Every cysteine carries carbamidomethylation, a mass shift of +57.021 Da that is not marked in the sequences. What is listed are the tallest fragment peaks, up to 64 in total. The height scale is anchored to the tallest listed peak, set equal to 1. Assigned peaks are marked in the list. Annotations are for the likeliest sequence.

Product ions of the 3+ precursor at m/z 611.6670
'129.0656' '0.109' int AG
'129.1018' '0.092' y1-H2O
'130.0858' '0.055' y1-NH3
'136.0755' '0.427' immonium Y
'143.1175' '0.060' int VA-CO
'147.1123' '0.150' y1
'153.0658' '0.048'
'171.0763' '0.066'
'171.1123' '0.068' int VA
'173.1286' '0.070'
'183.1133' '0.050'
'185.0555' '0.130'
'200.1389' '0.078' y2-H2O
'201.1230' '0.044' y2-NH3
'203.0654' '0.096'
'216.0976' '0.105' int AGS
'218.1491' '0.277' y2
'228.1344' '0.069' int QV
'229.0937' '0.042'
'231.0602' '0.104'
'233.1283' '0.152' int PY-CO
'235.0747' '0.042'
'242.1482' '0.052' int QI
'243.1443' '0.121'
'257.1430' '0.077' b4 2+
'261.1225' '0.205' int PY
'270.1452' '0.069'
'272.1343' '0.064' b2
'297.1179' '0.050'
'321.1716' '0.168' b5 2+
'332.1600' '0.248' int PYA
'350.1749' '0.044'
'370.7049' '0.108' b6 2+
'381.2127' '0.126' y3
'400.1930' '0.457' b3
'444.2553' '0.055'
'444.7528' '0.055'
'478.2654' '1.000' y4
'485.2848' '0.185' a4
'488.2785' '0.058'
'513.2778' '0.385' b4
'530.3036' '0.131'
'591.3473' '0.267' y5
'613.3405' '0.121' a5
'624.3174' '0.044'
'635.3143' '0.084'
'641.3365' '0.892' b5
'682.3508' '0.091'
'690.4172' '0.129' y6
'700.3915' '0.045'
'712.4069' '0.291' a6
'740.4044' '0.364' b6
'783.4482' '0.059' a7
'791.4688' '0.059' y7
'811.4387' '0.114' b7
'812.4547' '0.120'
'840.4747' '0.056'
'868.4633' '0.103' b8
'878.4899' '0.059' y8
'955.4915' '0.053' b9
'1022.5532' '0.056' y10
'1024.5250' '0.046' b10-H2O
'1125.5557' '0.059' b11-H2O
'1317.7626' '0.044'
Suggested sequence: RDQIQVAGSSTVLPYAK, very strong
Mass error: -0.0 ppm
Cleavages seen: 15 of 16
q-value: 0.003
Cleavage: one end was not made by the enzyme
Stretches of unproven order: R1-D2

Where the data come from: Protease used: trypsin. Acquired on Q Exactive with HCD.